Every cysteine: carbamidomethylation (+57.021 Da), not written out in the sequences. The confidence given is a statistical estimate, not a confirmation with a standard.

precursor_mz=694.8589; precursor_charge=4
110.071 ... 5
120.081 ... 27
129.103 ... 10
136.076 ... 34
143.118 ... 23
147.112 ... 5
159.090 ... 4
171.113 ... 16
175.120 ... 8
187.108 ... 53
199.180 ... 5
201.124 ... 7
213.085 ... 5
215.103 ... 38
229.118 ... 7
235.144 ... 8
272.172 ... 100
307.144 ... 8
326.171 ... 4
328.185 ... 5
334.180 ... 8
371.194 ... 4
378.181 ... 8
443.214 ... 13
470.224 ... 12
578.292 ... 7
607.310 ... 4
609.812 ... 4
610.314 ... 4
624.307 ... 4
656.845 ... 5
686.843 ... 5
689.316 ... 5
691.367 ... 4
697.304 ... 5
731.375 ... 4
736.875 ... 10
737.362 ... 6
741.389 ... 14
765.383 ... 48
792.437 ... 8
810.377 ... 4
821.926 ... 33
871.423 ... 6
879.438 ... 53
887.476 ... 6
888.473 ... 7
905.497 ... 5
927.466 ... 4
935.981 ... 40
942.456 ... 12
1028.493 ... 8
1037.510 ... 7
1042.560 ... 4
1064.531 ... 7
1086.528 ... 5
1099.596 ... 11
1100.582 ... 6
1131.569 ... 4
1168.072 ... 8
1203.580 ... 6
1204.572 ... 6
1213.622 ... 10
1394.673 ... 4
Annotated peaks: 175.120 -> y1, 272.172 -> y2, 741.389 -> y6, 371.194 -> y6²⁺, 1213.622 -> y10, 607.310 -> y10²⁺, 731.375 -> y12²⁺, 171.113 -> b2, 334.180 -> b3, 1131.569 -> b20²⁺, 871.423 -> y7-NH3, 821.926 -> b15-H2O²⁺, 879.438 -> b16-H2O²⁺, 935.981 -> b17-H2O²⁺, 143.118 -> a2, 201.124 -> internal-DL-CO, 213.085 -> internal-PD, 229.118 -> internal-DL, 326.171 -> internal-PDL, 470.224 -> internal-PEKD, 110.071 -> immonium H, 120.081 -> immonium F, 136.076 -> immonium Y
Proposed peptide: VAYVQLAHGQTFTFPDLFPEKDPR
Confidence in the match: strong
Modified residues: none
Molecular formula: C130H190N32O36
Mass error: +1.6 ppm
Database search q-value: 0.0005
Source protein: Large ribosomal subunit protein uL23m (Mrpl23, O35972)
Species: Mus musculus
Order not shown by the fragments: V1-A2, V4-F12, T13-F14, P15-F18, P19-E20, K21-D22

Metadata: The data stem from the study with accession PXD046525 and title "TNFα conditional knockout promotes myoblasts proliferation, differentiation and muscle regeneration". Origin (species): Mus musculus. Sample conditions: material: primary myoblasts; genotype: floxed control (Tnf flox); time: 2 days differentiation; extract: nuclear protein fraction. The protease here was trypsin. For these measurements the instrument was Orbitrap Exploris 480 and fragmentation was done by HCD.